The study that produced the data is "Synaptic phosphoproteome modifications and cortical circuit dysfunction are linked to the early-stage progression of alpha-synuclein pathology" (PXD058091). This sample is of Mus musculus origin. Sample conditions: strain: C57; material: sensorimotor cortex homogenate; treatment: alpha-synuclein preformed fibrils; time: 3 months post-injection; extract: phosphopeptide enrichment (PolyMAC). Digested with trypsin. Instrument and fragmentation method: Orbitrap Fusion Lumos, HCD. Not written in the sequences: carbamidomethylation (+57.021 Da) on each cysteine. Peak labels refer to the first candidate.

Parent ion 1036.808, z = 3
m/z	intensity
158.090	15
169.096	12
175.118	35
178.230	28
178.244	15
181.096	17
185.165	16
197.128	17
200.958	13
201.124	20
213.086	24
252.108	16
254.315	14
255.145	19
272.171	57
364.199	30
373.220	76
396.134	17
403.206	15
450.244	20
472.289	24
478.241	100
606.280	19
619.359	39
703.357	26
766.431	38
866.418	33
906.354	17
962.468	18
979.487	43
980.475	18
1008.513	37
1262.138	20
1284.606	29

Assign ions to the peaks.
mz,ion
175.118,y1 +R
272.171,y2 +P
373.220,y3 +T
472.289,y4 +V
619.359,y5 +F
766.431,y6 +F
1008.513,y8 +NQ
364.199,b3 +[+42.0106]-ALH
478.241,b4 +N
703.357,b6 +PQ
866.418,b7 +Y
979.487,b8 +I
158.090,y1-NH3
255.145,y2-NH3
962.468,b8-NH3
450.244,a4
201.124,int(VT)
213.086,int(PD)
252.108,int(HN)

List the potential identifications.
[+42.0106]-ALHNPQYIFGDFS[+79.9663]PDEFNQFFVTPR, probability 99%

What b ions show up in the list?
b3, b4, b6, b7 and b8.